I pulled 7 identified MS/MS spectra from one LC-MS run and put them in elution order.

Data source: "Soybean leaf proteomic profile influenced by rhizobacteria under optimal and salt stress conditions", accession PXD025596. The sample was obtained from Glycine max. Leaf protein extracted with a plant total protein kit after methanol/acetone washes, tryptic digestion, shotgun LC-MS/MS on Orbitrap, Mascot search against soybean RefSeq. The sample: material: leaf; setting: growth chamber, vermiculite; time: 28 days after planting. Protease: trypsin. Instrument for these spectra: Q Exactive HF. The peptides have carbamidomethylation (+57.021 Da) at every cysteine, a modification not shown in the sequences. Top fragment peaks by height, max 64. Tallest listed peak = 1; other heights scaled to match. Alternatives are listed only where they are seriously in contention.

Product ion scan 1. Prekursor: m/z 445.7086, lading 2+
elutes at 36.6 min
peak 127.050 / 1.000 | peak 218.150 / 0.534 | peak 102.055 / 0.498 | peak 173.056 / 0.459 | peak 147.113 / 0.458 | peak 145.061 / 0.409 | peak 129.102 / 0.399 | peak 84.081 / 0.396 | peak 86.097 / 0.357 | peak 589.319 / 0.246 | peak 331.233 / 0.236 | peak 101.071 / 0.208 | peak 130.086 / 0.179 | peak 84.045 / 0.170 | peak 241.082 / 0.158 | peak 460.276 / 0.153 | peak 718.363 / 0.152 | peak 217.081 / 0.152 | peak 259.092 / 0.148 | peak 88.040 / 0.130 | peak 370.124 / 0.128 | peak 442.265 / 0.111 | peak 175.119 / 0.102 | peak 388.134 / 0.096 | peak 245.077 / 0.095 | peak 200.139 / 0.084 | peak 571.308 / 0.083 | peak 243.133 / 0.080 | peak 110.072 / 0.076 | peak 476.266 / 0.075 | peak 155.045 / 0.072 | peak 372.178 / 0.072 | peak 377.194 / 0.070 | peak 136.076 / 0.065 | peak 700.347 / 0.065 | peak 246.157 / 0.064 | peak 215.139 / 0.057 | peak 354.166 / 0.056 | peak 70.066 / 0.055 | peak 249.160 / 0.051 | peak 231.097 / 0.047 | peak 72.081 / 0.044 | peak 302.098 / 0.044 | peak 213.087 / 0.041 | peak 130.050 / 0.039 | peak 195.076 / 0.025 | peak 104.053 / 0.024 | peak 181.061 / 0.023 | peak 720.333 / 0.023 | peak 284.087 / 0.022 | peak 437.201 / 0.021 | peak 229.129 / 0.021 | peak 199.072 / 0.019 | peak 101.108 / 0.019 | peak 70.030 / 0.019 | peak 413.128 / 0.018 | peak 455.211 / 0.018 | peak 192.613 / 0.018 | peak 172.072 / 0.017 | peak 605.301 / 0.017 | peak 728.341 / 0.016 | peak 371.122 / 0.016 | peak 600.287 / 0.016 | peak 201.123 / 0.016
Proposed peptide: GDEEELAK (99%)
Formula: C36H59N9O17; Precursor mass error: -0.3 ppm; Matched intensity: 75%; Cleavages seen: 6 of 7
Matched peaks: 84.045 [Imm-E-H2O]; 84.081 [Imm-K-NH3]; 86.097 [Imm-L/I]; 88.040 [Imm-D]; 101.108 [Imm-K]; 102.055 [Imm-E]; 129.102 [y1-H2O]; 130.086 [y1-NH3]; 145.061 [a2]; 147.113 [y1]; 155.045 [b2-H2O]; 173.056 [b2]; 200.139 [y2-H2O]; 201.123 [y2-NH3]; 215.139 [internal EL-CO]; 217.081 [internal DE-CO]; 218.150 [y2]; 231.097 [internal EE-CO]; 241.082 [internal EE-H2O]; 243.133 [internal EL]; 245.077 [internal DE]; 259.092 [internal EE]; 284.087 [b3-H2O]; 302.098 [b3]; 331.233 [y3]; 354.166 [internal EEL-H2O]; 370.124 [internal EEE-H2O]; 372.178 [internal EEL]; 388.134 [internal EEE]; 413.128 [b4-H2O]; 442.265 [y4-H2O]; 460.276 [y4]; 571.308 [y5-H2O]; 589.319 [y5]; 700.347 [y6-H2O]; 718.363 [y6]

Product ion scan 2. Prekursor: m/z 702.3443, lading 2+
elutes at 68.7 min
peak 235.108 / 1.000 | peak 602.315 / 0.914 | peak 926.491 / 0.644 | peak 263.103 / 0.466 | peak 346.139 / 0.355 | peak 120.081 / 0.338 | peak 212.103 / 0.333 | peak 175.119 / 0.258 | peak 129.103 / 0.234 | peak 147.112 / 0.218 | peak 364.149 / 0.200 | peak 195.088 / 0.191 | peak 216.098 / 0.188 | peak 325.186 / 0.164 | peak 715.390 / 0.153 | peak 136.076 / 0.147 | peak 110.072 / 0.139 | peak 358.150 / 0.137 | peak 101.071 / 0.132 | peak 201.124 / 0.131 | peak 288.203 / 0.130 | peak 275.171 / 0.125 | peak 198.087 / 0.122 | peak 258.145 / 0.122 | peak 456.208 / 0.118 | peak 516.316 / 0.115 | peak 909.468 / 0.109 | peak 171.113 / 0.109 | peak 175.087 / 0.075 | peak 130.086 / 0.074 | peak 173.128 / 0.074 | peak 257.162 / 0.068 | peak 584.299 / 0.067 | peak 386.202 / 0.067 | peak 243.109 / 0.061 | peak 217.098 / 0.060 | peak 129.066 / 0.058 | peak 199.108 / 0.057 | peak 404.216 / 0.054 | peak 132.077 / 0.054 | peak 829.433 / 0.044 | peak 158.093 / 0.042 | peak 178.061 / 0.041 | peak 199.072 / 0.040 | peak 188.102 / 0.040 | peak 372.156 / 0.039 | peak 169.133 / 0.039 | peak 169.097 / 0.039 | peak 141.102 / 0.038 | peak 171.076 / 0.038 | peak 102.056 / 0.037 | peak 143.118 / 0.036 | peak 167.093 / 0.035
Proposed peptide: DFTNPNLPTEQK (99%)
Formula: C61H94N16O22; Precursor mass error: +0.8 ppm; Matched intensity: 76%; Cleavages seen: 9 of 11
Matched peaks: 101.071 [Imm-Q]; 102.056 [Imm-E]; 120.081 [Imm-F]; 129.103 [y1-H2O]; 130.086 [y1-NH3]; 147.112 [y1]; 171.113 [internal PT-CO]; 188.102 [internal TN-CO]; 198.087 [internal TN-H2O]; 199.108 [internal PT]; 212.103 [internal NP]; 216.098 [internal TN]; 235.108 [a2]; 257.162 [y2-H2O]; 258.145 [y2-NH3]; 263.103 [b2]; 275.171 [y2]; 325.186 [internal PNL]; 346.139 [b3-H2O]; 364.149 [b3]; 386.202 [y3-H2O]; 404.216 [y3]; 456.208 [internal PTEQ]; 584.299 [y5-H2O]; 602.315 [y5]; 715.390 [y6]; 829.433 [y7]; 909.468 [y8-NH3]; 926.491 [y8]

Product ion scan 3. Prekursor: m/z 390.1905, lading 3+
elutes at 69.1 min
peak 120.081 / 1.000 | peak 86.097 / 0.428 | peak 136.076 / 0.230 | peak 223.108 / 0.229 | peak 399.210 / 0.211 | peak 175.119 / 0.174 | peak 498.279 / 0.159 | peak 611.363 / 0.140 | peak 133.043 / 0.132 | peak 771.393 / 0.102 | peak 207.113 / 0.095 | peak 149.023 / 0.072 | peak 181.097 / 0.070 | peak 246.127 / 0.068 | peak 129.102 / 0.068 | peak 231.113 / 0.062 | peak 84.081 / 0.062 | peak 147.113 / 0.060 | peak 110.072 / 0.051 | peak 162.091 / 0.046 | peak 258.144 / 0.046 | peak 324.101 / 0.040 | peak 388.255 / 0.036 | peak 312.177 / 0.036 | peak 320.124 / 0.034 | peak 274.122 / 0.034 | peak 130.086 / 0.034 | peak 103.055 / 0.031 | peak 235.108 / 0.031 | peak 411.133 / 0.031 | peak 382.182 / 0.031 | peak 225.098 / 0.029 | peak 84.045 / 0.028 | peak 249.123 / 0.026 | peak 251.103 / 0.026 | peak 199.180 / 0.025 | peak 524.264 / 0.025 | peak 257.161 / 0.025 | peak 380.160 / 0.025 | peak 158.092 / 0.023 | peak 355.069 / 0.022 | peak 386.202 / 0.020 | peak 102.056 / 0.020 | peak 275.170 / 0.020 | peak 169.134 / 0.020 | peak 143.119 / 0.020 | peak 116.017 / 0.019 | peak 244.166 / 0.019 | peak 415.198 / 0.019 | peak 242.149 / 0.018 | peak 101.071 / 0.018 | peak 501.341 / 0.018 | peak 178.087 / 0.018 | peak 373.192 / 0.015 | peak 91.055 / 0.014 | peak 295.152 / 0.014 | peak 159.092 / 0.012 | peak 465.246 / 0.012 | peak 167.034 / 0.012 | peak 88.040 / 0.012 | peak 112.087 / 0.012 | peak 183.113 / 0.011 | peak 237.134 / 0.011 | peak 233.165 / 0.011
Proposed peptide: FSYCLVSHR (99%)
Formula: C52H77N15O14S; Precursor mass error: +0.1 ppm; Matched intensity: 76%; Cleavages seen: 7 of 8
Matched peaks: 86.097 [Imm-L/I]; 110.072 [Imm-H]; 112.087 [Imm-R-NH3]; 120.081 [Imm-F]; 133.043 [Imm-C(cam)]; 136.076 [Imm-Y]; 158.092 [y1-NH3]; 175.119 [y1]; 207.113 [a2]; 223.108 [internal SY-CO]; 225.098 [internal SH]; 235.108 [b2]; 246.127 [internal CL-CO]; 251.103 [internal SY]; 274.122 [internal CL]; 295.152 [y2-NH3]; 312.177 [y2]; 324.101 [internal YC]; 373.192 [internal CLV]; 380.160 [b3-H2O]; 382.182 [y3-NH3]; 386.202 [y6++]; 399.210 [y3]; 411.133 [internal SYC]; 498.279 [y4]; 611.363 [y5]; 771.393 [y6]

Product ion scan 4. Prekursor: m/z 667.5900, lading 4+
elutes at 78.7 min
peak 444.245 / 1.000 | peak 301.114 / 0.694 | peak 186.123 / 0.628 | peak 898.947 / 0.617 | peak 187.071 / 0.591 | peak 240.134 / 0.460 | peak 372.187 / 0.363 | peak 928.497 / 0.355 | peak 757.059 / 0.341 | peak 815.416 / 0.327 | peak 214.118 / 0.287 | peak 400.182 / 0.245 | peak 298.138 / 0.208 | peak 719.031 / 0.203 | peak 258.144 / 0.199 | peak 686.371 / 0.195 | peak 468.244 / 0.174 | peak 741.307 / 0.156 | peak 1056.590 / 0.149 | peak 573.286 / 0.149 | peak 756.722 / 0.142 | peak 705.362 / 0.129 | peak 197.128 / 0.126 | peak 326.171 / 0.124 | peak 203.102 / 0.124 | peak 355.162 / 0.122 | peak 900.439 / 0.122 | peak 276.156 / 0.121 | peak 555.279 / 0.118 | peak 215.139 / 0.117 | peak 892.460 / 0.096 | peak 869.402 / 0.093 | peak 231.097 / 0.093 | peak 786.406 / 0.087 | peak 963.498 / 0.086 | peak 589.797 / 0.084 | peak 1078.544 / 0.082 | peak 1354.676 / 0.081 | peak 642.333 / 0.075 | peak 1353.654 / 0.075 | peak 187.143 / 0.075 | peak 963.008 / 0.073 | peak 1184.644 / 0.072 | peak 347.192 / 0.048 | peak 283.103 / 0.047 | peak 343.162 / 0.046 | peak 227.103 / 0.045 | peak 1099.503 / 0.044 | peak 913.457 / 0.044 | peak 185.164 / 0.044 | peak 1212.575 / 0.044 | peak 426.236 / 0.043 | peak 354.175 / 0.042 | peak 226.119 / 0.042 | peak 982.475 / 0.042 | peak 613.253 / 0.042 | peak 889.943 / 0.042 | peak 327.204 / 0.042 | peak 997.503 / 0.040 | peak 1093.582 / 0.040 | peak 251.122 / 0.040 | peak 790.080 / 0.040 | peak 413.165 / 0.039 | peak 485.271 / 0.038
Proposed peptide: GENVITEKPEGEEAQKLEIEPAEK (99%)
Formula: C114H187N29O44; Precursor mass error: +0.8 ppm; Matched intensity: 76%; Cleavages seen: 15 of 23
Matched peaks: 186.123 [internal NV-CO]; 187.071 [b2]; 187.143 [internal IT-CO]; 197.128 [internal IT-H2O]; 203.102 [internal TE-CO]; 214.118 [internal NV]; 215.139 [internal IT]; 227.103 [internal PE]; 231.097 [internal TE]; 258.144 [y2-H2O]; 276.156 [y2]; 283.103 [b3-H2O]; 298.138 [internal EPA]; 301.114 [b3]; 327.204 [internal NVI]; 343.162 [internal ENV]; 347.192 [y3]; 372.187 [a4]; 400.182 [b4]; 413.165 [internal PEGE]; 426.236 [y4-H2O]; 444.245 [y4]; 555.279 [y5-H2O]; 573.286 [y5]; 642.333 [y17+++]; 686.371 [y6]; 719.031 [y19+++]; 756.722 [y20+++]; 757.059 [y20+++ isotope]; 815.416 [y7]; 889.943 [y16-H2O++]; 898.947 [y16++]; 928.497 [y8]; 982.475 [b18-H2O++]; 1056.590 [y9]; 1184.644 [y10]

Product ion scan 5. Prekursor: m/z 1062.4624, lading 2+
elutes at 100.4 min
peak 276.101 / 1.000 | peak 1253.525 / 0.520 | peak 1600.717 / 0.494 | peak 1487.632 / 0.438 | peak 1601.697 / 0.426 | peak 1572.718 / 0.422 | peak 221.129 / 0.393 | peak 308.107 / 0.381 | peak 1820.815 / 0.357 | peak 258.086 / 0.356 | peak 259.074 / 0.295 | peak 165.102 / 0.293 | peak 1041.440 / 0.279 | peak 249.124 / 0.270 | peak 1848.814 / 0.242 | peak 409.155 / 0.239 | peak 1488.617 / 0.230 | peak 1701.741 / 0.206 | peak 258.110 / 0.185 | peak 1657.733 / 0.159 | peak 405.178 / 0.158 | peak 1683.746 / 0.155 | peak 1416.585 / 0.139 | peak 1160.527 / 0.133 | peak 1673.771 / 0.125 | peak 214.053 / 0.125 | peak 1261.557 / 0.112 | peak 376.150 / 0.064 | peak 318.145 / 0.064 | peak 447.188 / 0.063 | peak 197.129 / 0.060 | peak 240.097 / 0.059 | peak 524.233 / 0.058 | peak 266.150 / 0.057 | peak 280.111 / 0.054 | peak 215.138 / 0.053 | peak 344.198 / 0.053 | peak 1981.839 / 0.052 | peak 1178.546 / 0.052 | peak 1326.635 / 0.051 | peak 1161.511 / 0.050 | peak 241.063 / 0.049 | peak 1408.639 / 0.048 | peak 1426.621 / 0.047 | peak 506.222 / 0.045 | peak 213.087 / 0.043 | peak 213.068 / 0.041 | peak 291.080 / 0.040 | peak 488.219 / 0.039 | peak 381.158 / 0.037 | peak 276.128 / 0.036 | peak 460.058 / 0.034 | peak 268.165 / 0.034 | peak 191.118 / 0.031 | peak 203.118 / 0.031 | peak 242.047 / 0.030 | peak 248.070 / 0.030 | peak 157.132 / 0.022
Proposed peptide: SSTFTCSNRPDYAITFCP (90%)
Formula: C91H134N24O31S2; Precursor mass error: +0.7 ppm; Matched intensity: 66%; Cleavages seen: 8 of 17
Matched peaks: 197.129 [internal IT-H2O]; 213.087 [internal PD]; 215.138 [internal IT]; 221.129 [internal TF-CO]; 248.070 [internal CS]; 249.124 [internal TF]; 258.110 [b3-H2O]; 276.101 [y2]; 280.111 [internal FC-CO]; 308.107 [internal FC]; 376.150 [internal PDY]; 405.178 [b4-H2O]; 409.155 [internal FTC]; 447.188 [internal PDYA]; 506.222 [b5-H2O]; 524.233 [b5]; 1041.440 [b9]; 1253.525 [b11]; 1416.585 [b12]; 1487.632 [b13]; 1572.718 [a14]; 1600.717 [b14]; 1683.746 [b15-H2O]; 1701.741 [b15]; 1820.815 [a16]; 1848.814 [b16]

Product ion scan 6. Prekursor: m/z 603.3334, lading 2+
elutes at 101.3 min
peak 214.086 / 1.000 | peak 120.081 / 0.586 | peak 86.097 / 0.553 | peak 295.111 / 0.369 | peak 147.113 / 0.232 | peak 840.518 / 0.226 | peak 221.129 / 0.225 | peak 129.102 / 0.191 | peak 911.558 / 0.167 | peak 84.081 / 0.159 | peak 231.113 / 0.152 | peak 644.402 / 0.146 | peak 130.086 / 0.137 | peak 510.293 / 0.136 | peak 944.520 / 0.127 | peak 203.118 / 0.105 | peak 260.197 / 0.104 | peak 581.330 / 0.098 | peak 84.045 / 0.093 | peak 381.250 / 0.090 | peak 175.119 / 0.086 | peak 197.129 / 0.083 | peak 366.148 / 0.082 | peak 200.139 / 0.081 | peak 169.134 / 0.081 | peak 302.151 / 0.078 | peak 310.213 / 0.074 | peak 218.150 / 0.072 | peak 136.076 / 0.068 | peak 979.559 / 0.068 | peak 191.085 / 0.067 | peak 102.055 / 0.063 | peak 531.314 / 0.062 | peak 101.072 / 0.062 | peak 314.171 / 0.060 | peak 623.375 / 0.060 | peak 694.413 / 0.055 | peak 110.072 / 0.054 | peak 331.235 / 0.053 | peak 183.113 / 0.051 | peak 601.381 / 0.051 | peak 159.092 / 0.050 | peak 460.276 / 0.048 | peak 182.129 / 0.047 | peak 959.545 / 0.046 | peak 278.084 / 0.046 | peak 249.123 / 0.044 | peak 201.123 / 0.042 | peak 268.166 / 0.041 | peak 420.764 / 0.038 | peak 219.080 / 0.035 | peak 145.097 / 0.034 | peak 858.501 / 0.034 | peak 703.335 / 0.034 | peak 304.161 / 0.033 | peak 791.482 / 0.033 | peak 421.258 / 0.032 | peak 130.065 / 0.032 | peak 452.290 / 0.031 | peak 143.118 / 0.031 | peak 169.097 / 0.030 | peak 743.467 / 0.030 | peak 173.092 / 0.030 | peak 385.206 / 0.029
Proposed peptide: FM[Oxidation]APVLAEIAK (99%)
Formula: C56H92N12O15S; Precursor mass error: -0.3 ppm; Matched intensity: 58%; Cleavages seen: 9 of 10; Protein match: Thioredoxin domain-containing protein (LOC100499871, I1MXZ6); Protein positions: 46-56
Matched peaks: 84.045 [Imm-E-H2O]; 84.081 [Imm-K-NH3]; 86.097 [Imm-L/I]; 102.055 [Imm-E]; 120.081 [Imm-F]; 129.102 [y1-H2O]; 130.086 [y1-NH3]; 147.113 [y1]; 200.139 [y2-H2O]; 201.123 [y2-NH3]; 218.150 [y2]; 231.113 [b2-CH4SO]; 268.166 [internal APV]; 295.111 [b2]; 302.151 [b3-CH4SO]; 310.213 [internal PVL]; 314.171 [internal LAE]; 331.235 [y3]; 366.148 [b3]; 381.250 [internal APVL]; 385.206 [internal AEIA]; 420.764 [y8++]; 460.276 [y4]; 510.293 [internal PVLAE]; 531.314 [y5]; 623.375 [internal PVLAEI]; 644.402 [y6]; 743.467 [y7]; 840.518 [y8]; 911.558 [y9]

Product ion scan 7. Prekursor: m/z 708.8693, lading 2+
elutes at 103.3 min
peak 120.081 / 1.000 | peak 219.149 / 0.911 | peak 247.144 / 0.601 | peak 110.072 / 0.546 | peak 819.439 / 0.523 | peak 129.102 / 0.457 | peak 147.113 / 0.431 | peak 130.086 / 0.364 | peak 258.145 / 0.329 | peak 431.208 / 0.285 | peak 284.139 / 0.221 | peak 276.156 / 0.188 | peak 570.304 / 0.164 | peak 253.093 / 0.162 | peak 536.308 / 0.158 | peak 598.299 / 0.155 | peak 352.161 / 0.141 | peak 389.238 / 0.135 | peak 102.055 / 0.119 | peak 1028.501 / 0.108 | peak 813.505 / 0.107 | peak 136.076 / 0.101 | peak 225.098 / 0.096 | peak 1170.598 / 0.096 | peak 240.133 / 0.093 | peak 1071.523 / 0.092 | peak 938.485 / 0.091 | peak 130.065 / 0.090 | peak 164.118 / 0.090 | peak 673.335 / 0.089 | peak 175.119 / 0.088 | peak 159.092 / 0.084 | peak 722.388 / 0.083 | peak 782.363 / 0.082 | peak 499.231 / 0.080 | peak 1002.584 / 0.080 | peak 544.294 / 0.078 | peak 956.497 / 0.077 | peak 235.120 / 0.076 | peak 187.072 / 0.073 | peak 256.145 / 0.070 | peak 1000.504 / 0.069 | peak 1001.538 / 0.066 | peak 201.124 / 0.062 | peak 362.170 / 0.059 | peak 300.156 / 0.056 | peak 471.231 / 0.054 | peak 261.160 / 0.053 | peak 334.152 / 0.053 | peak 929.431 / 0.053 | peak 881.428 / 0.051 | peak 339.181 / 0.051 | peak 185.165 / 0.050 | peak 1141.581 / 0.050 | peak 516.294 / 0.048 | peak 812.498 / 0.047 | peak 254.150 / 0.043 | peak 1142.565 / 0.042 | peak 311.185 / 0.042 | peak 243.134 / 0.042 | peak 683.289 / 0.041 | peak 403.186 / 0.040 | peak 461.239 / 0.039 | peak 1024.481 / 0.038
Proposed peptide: VFVDHPWFLEK (99%)
Formula: C71H97N15O16; Precursor mass error: +0.2 ppm; Matched intensity: 85%; Cleavages seen: 9 of 10
Matched peaks: 102.055 [Imm-E]; 110.072 [Imm-H]; 120.081 [Imm-F]; 129.102 [y1-H2O]; 130.086 [y1-NH3]; 147.113 [y1]; 159.092 [Imm-W]; 219.149 [a2]; 225.098 [internal DH-CO]; 235.120 [internal HP]; 243.134 [internal LE]; 247.144 [b2]; 253.093 [internal DH]; 256.145 [internal PW-CO]; 258.145 [y2-H2O]; 261.160 [internal FL]; 276.156 [y2]; 284.139 [internal PW]; 334.152 [internal WF]; 352.161 [internal VDH]; 362.170 [internal FVD]; 389.238 [y3]; 431.208 [internal PWF]; 461.239 [b4]; 499.231 [internal FVDH]; 536.308 [y4]; 544.294 [internal PWFL]; 570.304 [a5]; 598.299 [b5]; 673.335 [internal PWFLE]; 722.388 [y5]; 819.439 [y6]; 881.428 [b7]; 938.485 [y7-H2O]; 956.497 [y7]; 1000.504 [a8]; 1028.501 [b8]; 1071.523 [y8]; 1141.581 [b9]; 1170.598 [y9]